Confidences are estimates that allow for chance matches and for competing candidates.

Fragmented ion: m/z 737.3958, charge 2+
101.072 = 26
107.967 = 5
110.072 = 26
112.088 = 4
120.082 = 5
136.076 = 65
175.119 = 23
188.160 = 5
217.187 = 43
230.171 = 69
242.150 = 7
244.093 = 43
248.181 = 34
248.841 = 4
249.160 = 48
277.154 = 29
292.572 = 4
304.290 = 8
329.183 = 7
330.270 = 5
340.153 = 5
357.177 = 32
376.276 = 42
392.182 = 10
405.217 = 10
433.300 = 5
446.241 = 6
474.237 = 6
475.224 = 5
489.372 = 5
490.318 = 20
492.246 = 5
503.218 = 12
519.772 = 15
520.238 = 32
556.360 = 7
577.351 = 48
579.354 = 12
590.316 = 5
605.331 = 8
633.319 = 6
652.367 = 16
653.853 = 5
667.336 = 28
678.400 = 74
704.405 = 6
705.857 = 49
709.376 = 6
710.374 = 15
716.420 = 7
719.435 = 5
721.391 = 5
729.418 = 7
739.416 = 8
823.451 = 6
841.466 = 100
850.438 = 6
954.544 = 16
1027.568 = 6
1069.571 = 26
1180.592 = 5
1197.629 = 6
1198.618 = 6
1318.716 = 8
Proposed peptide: YLQDIYTSNK(tmt)
Estimated confidence: 0.99
Mods: a TMT 6/10/11-plex tag on K10
Chemical formula: C64[13C]4H105N14[15N]O21
Calculated monoisotopic mass: 1472.7714 Da
Explained intensity: 64%
Bonds covered: 8 of 9
Protein match: Fibrinogen gamma chain (Fgg, P02680)
Observed mass: 1472.777 Da
Residues whose order the peaks leave open: Y1-L2
Fragment ions: {"y1": 376.276, "y2": 490.318, "y3": 577.351, "y4": 678.400, "y5": 841.466, "y6": 954.544, "y7": 1069.571, "y8": 1197.629, "b2": 277.154, "b3": 405.217, "b4": 520.238, "b5": 633.319, "y5-H2O": 823.451, "y8-NH3": 1180.592, "y8-H2O^2": 590.316, "b4-NH3": 503.218, "a2": 249.160, "a4": 492.246, "a5": 605.331, "LQ internal": 242.150, "QD internal": 244.093, "LQD internal": 357.177, "DIY internal": 392.182, "immonium Q": 101.072, "immonium Y": 136.076, "cleaved tag": 230.171}

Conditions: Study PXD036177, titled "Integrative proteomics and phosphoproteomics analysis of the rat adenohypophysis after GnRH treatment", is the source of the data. The specimen is from Rattus norvegicus. The digestion used trypsin. MS instrument: Q Exactive HF | fragmentation: HCD.